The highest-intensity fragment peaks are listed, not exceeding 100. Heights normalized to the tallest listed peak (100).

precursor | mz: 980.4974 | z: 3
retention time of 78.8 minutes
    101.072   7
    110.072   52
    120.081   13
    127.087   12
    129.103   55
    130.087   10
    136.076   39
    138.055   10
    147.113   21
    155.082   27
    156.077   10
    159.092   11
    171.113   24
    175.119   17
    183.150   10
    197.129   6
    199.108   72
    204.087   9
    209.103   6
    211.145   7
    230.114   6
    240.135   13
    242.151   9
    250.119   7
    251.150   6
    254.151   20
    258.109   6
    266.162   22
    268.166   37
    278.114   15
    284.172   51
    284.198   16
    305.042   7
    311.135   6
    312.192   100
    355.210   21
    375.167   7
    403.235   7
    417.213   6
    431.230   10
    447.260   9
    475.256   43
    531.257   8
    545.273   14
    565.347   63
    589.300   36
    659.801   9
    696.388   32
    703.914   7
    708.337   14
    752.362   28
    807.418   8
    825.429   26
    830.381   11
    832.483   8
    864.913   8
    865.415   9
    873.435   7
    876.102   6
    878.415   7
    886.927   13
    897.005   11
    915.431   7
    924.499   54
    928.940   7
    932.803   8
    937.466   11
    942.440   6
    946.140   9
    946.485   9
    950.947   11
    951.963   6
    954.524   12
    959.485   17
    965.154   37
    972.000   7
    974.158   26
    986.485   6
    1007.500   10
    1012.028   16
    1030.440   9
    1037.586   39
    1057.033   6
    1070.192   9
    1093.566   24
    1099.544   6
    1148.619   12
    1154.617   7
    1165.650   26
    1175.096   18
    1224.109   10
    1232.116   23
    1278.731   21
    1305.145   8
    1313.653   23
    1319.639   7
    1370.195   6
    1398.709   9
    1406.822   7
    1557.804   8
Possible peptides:
1) (+42.01)-TGLYNYYDDEKEKLQIVEMPLAHK: 90%
PTMs: acetylation on the N-terminus
Elemental formula: C133H203N31O42S
Precursor error: +9.6 ppm
Bonds covered: 21 of 23
Protein match: Serpin H1 (SERPINH1, P50454)
Position in protein: 240-263
Taxon: Homo sapiens
Neutral mass: 2938.470 Da
Peak labels: 101.072 is immonium Q; 110.072 is immonium H; 129.103 is y_1-H2O; 130.087 is y_1-NH3; 136.076 is immonium Y; 147.113 is y_1; 266.162 is y_2-H2O; 284.172 is y_2; 355.210 is y_3; 565.347 is y_5; 696.388 is y_6; 703.914 is y_12²⁺; 807.418 is y_7-H2O; 825.429 is y_7; 832.483 is y_14²⁺; 876.102 is y_21³⁺; 897.005 is y_15²⁺; 924.499 is y_8; 932.803 is y_23³⁺; 954.524 is y_16²⁺; 1012.028 is y_17²⁺; 1037.586 is y_9; 1093.566 is y_18²⁺; 1148.619 is y_10-NH3; 1165.650 is y_10; 1175.096 is y_19²⁺; 1232.116 is y_20²⁺; 1278.731 is y_11; 1305.145 is y_21-NH3²⁺; 1313.653 is y_21²⁺; 1319.639 is b_22-H2O²⁺; 1370.195 is y_22²⁺; 1398.709 is y_23²⁺; 1406.822 is y_12

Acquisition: The sample was obtained from Homo sapiens. The protein sample was treated with trypsin for digestion. Ion dissociation was performed by HCD.